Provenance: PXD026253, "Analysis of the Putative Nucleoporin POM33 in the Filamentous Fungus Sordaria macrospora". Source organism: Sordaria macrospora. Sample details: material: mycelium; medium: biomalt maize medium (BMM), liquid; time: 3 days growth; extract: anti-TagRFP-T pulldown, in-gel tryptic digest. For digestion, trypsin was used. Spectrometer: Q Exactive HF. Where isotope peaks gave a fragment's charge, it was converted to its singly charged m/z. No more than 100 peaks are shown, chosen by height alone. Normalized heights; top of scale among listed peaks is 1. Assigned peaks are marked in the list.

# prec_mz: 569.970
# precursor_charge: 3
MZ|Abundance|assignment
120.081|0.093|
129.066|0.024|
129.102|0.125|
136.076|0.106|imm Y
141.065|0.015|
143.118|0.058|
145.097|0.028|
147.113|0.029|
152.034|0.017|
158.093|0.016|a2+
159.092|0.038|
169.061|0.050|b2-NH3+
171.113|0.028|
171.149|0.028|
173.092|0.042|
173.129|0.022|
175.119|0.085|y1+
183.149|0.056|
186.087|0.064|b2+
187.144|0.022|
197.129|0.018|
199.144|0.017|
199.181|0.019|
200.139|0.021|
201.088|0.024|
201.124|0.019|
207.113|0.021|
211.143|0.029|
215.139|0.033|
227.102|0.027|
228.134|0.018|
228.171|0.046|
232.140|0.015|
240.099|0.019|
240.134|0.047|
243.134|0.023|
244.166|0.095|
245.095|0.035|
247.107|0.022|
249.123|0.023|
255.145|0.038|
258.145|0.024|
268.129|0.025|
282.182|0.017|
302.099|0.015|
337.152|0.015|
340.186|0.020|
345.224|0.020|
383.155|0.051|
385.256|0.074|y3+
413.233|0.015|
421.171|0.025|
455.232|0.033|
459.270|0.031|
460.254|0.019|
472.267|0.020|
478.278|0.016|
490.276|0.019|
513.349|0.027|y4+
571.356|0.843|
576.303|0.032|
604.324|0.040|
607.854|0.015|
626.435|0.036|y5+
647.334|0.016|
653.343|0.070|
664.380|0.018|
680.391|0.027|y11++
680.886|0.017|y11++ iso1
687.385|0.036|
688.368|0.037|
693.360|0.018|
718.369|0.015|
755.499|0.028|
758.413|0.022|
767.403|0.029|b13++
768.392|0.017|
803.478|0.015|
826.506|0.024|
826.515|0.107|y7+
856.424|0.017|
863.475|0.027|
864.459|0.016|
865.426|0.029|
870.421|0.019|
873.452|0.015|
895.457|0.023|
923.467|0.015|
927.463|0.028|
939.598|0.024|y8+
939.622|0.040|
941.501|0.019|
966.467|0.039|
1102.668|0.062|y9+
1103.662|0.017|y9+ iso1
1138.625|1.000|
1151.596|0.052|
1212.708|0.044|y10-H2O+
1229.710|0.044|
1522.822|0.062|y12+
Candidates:
1. GQYEQYLAELKPLR (confidence 90%)
Calculated monoisotopic mass: 1706.8992 Da
Matched intensity: 17%
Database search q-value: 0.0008
Stretches of unproven order: G1-Q2, E4-Q5, A8-E9, P12-L13